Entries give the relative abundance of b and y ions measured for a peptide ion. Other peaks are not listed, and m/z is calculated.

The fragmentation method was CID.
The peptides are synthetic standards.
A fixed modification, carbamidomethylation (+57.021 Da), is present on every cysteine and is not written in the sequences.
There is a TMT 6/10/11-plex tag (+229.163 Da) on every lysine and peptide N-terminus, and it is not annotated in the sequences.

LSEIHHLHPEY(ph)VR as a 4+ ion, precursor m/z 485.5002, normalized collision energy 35
175.119 | 2 y1
274.187 | 1 y2
323.633 | 2 y4^2
343.254 | 3 b1
353.876 | 4 b7^3
372.160 | 100 y5^2
377.510 | 4 y8^3
399.563 | 4 b8^3
405.240 | 8 b5^2
423.196 | 19 y9^3
430.286 | 3 b2
431.914 | 3 b9^3
440.689 | 8 y6^2
460.891 | 56 y10^3
473.769 | 22 b6^2
474.928 | 7 b10^3
497.231 | 5 y7^2
517.217 | 12 y3
530.311 | 20 b7^2
555.938 | 4 b11^3
559.329 | 30 b3
565.761 | 19 y8^2
588.961 | 4 b12^3
598.841 | 60 b8^2
634.290 | 12 y9^2
646.260 | 6 y4
647.367 | 5 b9^2
672.413 | 13 b4
743.312 | 11 y5
809.472 | 5 b5
880.371 | 2 y6
946.531 | 1 b6
1059.615 | 2 b7

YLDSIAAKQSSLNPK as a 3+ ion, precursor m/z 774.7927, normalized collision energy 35
376.276 | 22 y1
393.234 | 19 b1
394.247 | 3 y5^2
473.328 | 79 y2
506.318 | 12 b2
587.371 | 21 y3
621.345 | 99 b3
660.900 | 52 b8^2
680.422 | 17 y8^2
700.456 | 16 y4
708.377 | 14 b4
715.940 | 28 y9^2
724.929 | 35 b9^2
751.459 | 33 y10^2
768.445 | 4 b10^2
787.488 | 11 y5
808.001 | 6 y11^2
811.961 | 33 b11^2
821.461 | 14 b5
851.517 | 100 y12^2
868.503 | 32 b12^2
874.520 | 26 y6
892.498 | 18 b6
909.030 | 28 y13^2
925.525 | 66 b13^2
963.535 | 9 b7
965.572 | 36 y14^2
974.051 | 3 b14^2
1002.578 | 14 y7
1320.793 | 2 b8
1359.836 | 2 y8
1430.873 | 2 y9
1501.910 | 2 y10
1736.000 | 2 b12
1850.042 | 4 b13

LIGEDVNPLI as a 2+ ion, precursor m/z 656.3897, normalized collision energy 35
342.239 | 35 y3
343.254 | 10 b1
456.338 | 14 b2
555.350 | 1 y5
670.377 | 1 y6
757.429 | 3 b5
856.498 | 23 b6
969.525 | 12 y9
970.541 | 100 b7
1180.677 | 1 b9

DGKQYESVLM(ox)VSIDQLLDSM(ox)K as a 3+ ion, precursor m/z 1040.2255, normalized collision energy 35
345.197 | 8 b1
376.276 | 20 y1
523.311 | 12 y2
525.803 | 4 b5^2
590.324 | 12 b6^2
610.343 | 36 y3
633.840 | 12 b7^2
683.374 | 32 b8^2
725.370 | 48 y4
739.916 | 32 b9^2
813.434 | 80 b10^2
820.925 | 8 y12^2
838.454 | 60 y5
862.968 | 80 b11^2
887.535 | 12 b4
906.484 | 40 b12^2
927.002 | 4 y14^2
951.538 | 32 y6
963.026 | 16 b13^2
1020.540 | 64 b14^2
1079.597 | 20 y7
1084.569 | 60 b15^2
1116.571 | 8 y17^2
1141.111 | 100 b16^2
1179.641 | 8 b6
1194.624 | 48 y8
1197.653 | 76 b17^2
1255.167 | 80 b18^2
1266.673 | 12 b7
1298.683 | 20 b19^2
1307.708 | 20 y9
1365.741 | 12 b8
1372.200 | 28 b20^2
1387.740 | 12 y20^2
1394.740 | 40 y10
1478.826 | 12 b9
1493.808 | 12 y11
1625.861 | 4 b10
1640.844 | 4 y12
1724.929 | 4 b11
1925.045 | 8 b13

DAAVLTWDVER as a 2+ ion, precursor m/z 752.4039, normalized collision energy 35
304.162 | 2 y2
345.197 | 37 b1
403.230 | 93 y3
416.234 | 25 b2
459.738 | 9 y7^2
487.271 | 55 b3
518.257 | 9 y4
586.340 | 65 b4
699.424 | 58 b5
704.336 | 14 y5
800.472 | 36 b6
805.384 | 26 y6
918.468 | 45 y7
986.551 | 5 b7
1017.536 | 29 y8
1088.573 | 26 y9
1101.578 | 100 b8
1159.611 | 38 y10
1200.646 | 13 b9
1329.689 | 29 b10

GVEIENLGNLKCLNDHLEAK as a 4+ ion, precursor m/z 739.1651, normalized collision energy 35
287.192 | 2 b1
376.276 | 15 y1
386.260 | 4 b2
413.753 | 17 y5^2
443.566 | 2 y9^3
447.313 | 48 y2
471.266 | 3 y6^2
515.303 | 16 b3
528.288 | 5 y7^2
562.652 | 3 y10^3
576.355 | 100 y3
584.830 | 3 y8^2
600.346 | 5 y11^3
628.387 | 15 b4
638.361 | 6 y12^3
657.368 | 16 y13^3
664.845 | 6 y9^2
689.440 | 58 y4
695.063 | 13 y14^3
733.077 | 4 y15^3
755.740 | 75 b16^3
757.429 | 16 b5
776.091 | 2 y16^3
793.435 | 63 b17^3
813.485 | 26 b11^2
813.786 | 16 y17^3
826.498 | 8 y5
836.449 | 79 b18^3
843.474 | 20 y10^2
856.800 | 2 y18^3
860.128 | 16 b19^3
871.472 | 26 b6
889.823 | 5 y19^3
893.500 | 11 b12^2
900.016 | 5 y11^2
941.525 | 5 y6
950.042 | 24 b13^2
957.038 | 5 y12^2
984.556 | 8 b7
985.548 | 25 y13^2
1007.064 | 21 b14^2
1041.578 | 6 b8
1055.568 | 13 y7
1064.577 | 70 b15^2
1099.112 | 2 y15^2
1133.107 | 5 b16^2
1155.621 | 3 b9
1163.633 | 1 y16^2
1168.652 | 3 y8
1254.170 | 2 b18^2
1268.705 | 1 b10
1328.683 | 2 y9

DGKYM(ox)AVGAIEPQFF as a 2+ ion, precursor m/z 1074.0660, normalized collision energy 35
313.155 | 1 y2
345.197 | 12 b1
402.219 | 2 b2
441.213 | 4 y3
538.266 | 36 y4
620.344 | 13 b7^2
648.855 | 13 b8^2
667.309 | 14 y5
684.373 | 19 b9^2
740.915 | 14 b10^2
759.477 | 14 b3
780.393 | 7 y6
805.437 | 84 b11^2
851.430 | 27 y7
853.963 | 14 b12^2
873.460 | 6 y13^2
901.971 | 6 y14^2
908.451 | 100 y8
917.992 | 34 b13^2
922.540 | 4 b4
991.526 | 71 b14^2
1007.520 | 21 y9
1140.612 | 3 b6
1225.592 | 1 y11
1239.681 | 16 b7
1296.702 | 5 b8
1367.739 | 6 b9
1388.656 | 3 y12
1480.823 | 21 b10
1609.866 | 45 b11
1802.935 | 15 y14

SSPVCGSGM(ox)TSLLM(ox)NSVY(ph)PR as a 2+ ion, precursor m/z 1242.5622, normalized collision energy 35
404.234 | 15 b2
501.287 | 3 b3
515.201 | 23 y3
600.355 | 16 b4
614.270 | 9 y4
688.818 | 2 y11^2
701.302 | 25 y5
760.386 | 16 b5
762.335 | 3 y12^2
790.846 | 1 y13^2
815.345 | 26 y6
817.408 | 18 b6
834.362 | 2 y14^2
862.873 | 2 y15^2
904.440 | 23 b7
942.888 | 5 y16^2
961.461 | 15 b8
962.380 | 28 y7
992.422 | 4 y17^2
1040.949 | 12 y18^2
1075.464 | 29 y8
1084.465 | 9 y19^2
1108.496 | 16 b9
1188.548 | 70 y9
1209.544 | 100 b10
1275.580 | 14 y10
1296.576 | 13 b11
1376.628 | 8 y11
1409.660 | 22 b12
1522.744 | 27 b13
1523.663 | 13 y12
1580.685 | 10 y13
1667.717 | 10 y14
1669.780 | 11 b14
1724.738 | 10 y15
1783.823 | 7 b15
1870.855 | 4 b16
1884.769 | 3 y16
1969.923 | 11 b17
1983.837 | 2 y17

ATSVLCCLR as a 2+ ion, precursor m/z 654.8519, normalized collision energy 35
288.203 | 15 y2
301.207 | 43 b1
304.636 | 5 y4^2
402.255 | 27 b2
448.234 | 19 y3
489.287 | 37 b3
588.355 | 100 b4
608.264 | 40 y4
701.440 | 73 b5
721.348 | 47 y5
820.417 | 31 y6
861.470 | 51 b6
907.449 | 43 y7
1008.497 | 91 y8
1021.501 | 36 b7
1134.585 | 60 b8